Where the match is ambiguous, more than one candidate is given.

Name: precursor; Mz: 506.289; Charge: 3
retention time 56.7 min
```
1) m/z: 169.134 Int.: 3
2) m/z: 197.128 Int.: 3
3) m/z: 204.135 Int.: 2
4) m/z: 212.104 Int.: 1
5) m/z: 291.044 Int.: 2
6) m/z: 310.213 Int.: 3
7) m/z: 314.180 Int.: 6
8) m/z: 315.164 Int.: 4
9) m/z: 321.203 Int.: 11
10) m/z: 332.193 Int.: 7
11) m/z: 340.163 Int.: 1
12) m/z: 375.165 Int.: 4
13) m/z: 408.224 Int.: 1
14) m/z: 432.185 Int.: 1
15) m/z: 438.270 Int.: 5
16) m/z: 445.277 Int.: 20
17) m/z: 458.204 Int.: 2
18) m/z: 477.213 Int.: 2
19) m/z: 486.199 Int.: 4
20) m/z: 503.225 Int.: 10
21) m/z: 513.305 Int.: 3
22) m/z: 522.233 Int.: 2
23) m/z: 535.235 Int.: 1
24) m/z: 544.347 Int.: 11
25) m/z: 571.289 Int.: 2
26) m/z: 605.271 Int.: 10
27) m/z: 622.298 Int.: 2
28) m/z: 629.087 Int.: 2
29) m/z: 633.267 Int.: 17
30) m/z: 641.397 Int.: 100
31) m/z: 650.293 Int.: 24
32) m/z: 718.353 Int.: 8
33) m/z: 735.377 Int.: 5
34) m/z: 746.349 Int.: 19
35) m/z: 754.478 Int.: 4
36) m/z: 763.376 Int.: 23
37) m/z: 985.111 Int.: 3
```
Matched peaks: 204.135 -> y2, 332.193 -> y3, 445.277 -> y4, 544.347 -> y5, 641.397 -> y6, 321.203 -> y6++, 754.478 -> y7, 340.163 -> b4, 503.225 -> b5, 650.293 -> b6, 763.376 -> b7, 314.180 -> y3-H2O, 315.164 -> y3-NH3, 486.199 -> b5-NH3, 633.267 -> b6-NH3, 746.349 -> b7-NH3, 622.298 -> a6, 735.377 -> a7, 169.134 -> internal-PV-CO, 197.128 -> internal-PV, 212.104 -> internal-PN, 310.213 -> internal-LPV, 375.165 -> internal-PNY, 432.185 -> internal-GPNY, 438.270 -> internal-PVIQ, 522.233 -> internal-PNYF
Candidate peptides:
- AGPNYFILPVIQGK, confident
Modifications: none; Chemical formula: C73H113N17O18; Intensity explained: 89%; Cleavages seen: 9 of 13; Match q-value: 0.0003; Neutral mass: 1515.845 Da; Stretches of unproven order: A1-N4, G13-K14

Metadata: For digestion, trypsin was used. The experiment used Q Exactive as its mass spectrometer.